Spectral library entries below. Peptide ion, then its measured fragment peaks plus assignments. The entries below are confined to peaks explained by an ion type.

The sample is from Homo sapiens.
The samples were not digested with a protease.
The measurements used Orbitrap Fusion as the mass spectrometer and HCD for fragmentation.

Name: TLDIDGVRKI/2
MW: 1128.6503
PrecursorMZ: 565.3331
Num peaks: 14
84.081 999 immonium K-NH3
86.096 478 immonium L/I
112.087 79 immonium R-NH3
132.102 124 y1
187.144 835 a2
197.129 112 b2-H2O
215.139 209 b2
330.166 201 b3
458.267 82 y8(2+)
556.327 433 precursor-H2O(2+)
572.388 405 y5
687.415 346 y6
800.497 223 y7
915.525 560 y8
Confidence: 99%

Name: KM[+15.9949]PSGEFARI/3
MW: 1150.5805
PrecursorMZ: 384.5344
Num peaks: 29
84.044 204 immonium E-H2O
84.081 155 immonium K-NH3
86.096 348 immonium L/I
102.055 269 immonium E
112.087 70 immonium R-NH3
120.081 901 immonium F
187.071 102 int(GE)
212.139 169 b2-CH4SO
221.609 57 b4-H2O(2+)
242.113 54 int(PSG)
253.658 258 y4(2+)
271.176 99 y2-NH3
276.137 137 b2
288.203 131 y2
359.240 755 y3
371.156 120 int(PSGE)
442.211 65 b4-H2O
453.245 65 b5-CH4SO
460.221 269 b4
500.217 62 b5-NH3
504.256 57 int(EFAR)
506.308 999 y4
517.245 261 b5
582.288 62 b6-CH4SO
617.339 139 y5-H2O
635.351 76 y5
646.285 372 b6
674.361 59 y6-H2O
692.370 54 y6
Confidence: 99%

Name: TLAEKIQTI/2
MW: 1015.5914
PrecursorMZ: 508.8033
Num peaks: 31
84.044 64 immonium E-H2O
84.081 102 immonium K-NH3
86.096 432 immonium L/I
101.071 118 immonium Q
102.055 34 immonium E
132.102 142 y1
157.134 40 int(LA-CO)
185.129 32 int(LA)
187.144 999 a2
197.129 34 b2-H2O
201.087 24 int(AE)
215.139 395 b2
233.150 107 y2
240.135 42 int(EK-H2O)
242.150 41 int(IQ)
258.145 17 int(EK)
286.177 45 b3
311.172 17 int(AEK-H2O)
329.183 48 int(AEK)
343.198 47 y3-H2O
361.208 19 y3
415.220 25 b4
442.267 118 int(LAEK)
443.259 43 b8(2+)
499.800 150 precursor-H2O(2+)
602.389 52 y5
656.399 31 b6
731.430 82 y6
784.458 146 b7
802.467 654 y7
885.505 45 b8
Confidence: 99%

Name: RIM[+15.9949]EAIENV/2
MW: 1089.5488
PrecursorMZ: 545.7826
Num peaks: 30
84.044 247 immonium E-H2O
86.096 798 immonium L/I
87.055 189 immonium N
102.055 220 immonium E
118.086 163 y1
215.102 183 y2-NH3
226.082 150 int(EN-H2O)
232.129 435 y2
242.197 77 a2
243.134 104 int(IE)
244.093 98 int(EN)
309.157 67 b5(2+)
343.161 64 y3-H2O
361.172 143 y3
417.228 81 b3
430.220 121 b7(2+)
482.272 111 b4-CH4SO
487.242 193 b8(2+)
536.779 128 precursor-H2O(2+)
537.271 311 precursor-NH3(2+)
553.310 137 b5-CH4SO
589.312 91 a5
617.307 551 b5
666.392 112 b6-CH4SO
702.395 215 a6
730.390 999 b6
795.434 259 b7-CH4SO
831.438 76 a7
859.432 885 b7
973.475 298 b8
Confidence: 99%